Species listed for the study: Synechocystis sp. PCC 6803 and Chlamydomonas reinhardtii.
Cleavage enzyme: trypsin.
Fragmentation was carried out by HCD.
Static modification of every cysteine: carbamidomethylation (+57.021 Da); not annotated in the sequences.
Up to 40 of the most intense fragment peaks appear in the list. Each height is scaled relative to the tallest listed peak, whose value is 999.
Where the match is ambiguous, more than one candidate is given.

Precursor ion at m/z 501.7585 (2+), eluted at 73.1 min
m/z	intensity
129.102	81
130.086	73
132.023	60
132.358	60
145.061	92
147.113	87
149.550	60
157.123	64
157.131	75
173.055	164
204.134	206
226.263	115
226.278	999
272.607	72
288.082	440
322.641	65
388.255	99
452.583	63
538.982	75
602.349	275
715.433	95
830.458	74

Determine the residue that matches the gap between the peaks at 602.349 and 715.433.
Taking the difference yields 113.084, in agreement with leucine or isoleucine (L/I), residue mass 113.084.

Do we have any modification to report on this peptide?
No reportable modification.

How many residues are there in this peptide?
Residue count: 10.

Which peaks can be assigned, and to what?
288.08 (b3); 602.35 (y6); 204.13 (y2); 173.06 (b2); 388.26 (y4); 715.43 (y7); 145.06 (a2); 147.11 (y1); 129.10 (y1-H2O); 830.46 (y8); 130.09 (y1-NH3)

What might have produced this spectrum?
DGDLVDALGK (0.99)